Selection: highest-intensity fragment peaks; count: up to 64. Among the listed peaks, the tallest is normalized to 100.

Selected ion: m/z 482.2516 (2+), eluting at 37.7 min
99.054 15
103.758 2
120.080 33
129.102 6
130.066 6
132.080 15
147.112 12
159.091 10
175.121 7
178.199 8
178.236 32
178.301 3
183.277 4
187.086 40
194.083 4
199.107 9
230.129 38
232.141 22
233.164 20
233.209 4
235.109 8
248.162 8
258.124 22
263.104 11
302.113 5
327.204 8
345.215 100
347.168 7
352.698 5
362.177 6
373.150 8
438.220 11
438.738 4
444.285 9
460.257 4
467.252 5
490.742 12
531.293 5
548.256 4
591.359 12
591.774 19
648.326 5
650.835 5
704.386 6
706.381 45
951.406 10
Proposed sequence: AWDFVPTK
How sure: 99%
Precursor error: +2.6 ppm; Explained intensity: 57%; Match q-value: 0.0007; Protein: Uncharacterized protein (I4F81_012465, A0ACC3CI98); Residues whose order the peaks leave open: A1-W2
Matched peaks: 147.11 = y1; 248.16 = y2; 345.22 = y3; 444.29 = y4; 591.36 = y5; 706.38 = y6; 258.12 = b2; 373.15 = b3; 129.10 = y1-H2O; 327.20 = y3-H2O; 438.22 = y7-NH3^2; 230.13 = a2; 199.11 = int. PT; 235.11 = int. DF-CO; 263.10 = int. DF; 302.11 = int. WD; 548.26 = int. WDFV; 120.08 = immonium F; 159.09 = immonium W

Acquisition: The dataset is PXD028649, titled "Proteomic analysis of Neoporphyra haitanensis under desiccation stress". The specimen is from Pyropia haitanensis. The sample: material: thalli; treatment: desiccation to 5% relative water content. For digestion, trypsin was used. The instrument was Orbitrap Fusion Lumos, and the fragmentation method was HCD.